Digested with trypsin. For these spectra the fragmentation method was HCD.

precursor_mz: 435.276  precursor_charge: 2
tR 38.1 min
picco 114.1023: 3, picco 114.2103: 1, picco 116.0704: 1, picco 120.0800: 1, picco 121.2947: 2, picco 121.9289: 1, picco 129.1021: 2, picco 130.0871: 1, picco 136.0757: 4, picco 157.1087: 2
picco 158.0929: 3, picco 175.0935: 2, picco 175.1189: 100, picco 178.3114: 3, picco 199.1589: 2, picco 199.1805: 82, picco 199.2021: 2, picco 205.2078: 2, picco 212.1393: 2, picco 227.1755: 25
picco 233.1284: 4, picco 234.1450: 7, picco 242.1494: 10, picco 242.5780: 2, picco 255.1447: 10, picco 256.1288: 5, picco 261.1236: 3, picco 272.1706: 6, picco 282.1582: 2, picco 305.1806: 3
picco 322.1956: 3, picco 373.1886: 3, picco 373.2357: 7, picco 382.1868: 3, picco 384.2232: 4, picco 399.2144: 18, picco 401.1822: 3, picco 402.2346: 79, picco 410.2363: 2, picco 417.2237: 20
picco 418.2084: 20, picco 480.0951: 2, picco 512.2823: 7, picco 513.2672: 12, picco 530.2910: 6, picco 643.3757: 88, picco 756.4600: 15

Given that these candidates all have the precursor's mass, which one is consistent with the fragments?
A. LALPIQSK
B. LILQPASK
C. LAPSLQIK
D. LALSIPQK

The answer is B. How many b and y ions match? 2 for A, 8 for B, 1 for C and 1 for D.

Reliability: confident, 99%
Interpreted peaks: 643.3757 [y6], 199.1805 [a2], 402.2346 [y4], 227.1755 [b2], 756.4600 [y7], 513.2672 [y5-NH3], 242.1494 [int. LQ], 234.1450 [y2], 512.2823 [y5-H2O], 530.2910 [y5], 256.1288 [int. PAS], 384.2232 [y4-H2O], 305.1806 [y3], 322.1956 [y6++], 410.2363 [int. LQPA], 129.1021 [y1-H2O], 130.0871 [y1-NH3]